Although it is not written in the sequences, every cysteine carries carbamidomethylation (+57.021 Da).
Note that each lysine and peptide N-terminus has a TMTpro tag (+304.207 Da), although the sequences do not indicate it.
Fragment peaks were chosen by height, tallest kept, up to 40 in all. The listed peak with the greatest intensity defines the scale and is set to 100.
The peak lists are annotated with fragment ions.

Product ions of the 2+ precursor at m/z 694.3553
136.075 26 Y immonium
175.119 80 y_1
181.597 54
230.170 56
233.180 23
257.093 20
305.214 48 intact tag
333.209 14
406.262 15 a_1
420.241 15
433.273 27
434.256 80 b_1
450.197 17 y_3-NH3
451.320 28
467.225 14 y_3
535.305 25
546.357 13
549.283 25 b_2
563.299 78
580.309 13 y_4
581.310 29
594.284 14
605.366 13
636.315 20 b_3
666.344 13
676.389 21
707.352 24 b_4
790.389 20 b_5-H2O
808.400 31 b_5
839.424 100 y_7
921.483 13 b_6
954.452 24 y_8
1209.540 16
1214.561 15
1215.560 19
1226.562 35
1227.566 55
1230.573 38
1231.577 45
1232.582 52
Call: EDSATLYER
Probability correct: 0.99
Formula: C53[13C]7H95N13[15N]2O22; Theoretical neutral mass: 1386.6952 Da; Intensity explained: 43%; Organism: Mus musculus

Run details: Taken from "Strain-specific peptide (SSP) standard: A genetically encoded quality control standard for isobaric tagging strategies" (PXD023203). Sampled organism(s): Mus musculus. Recorded for this sample: material: liver; mixed channels: liver from 8 mouse strains (129S1/SvImJ, A/J, C57BL/6J, CAST/EiJ, NOD/ShiLtJ, NZO/HlLtJ, PWK/PhJ, WSB/EiJ). The peptides result from digestion with trypsin. Precursors were fragmented using HCD; instrument: Orbitrap Eclipse.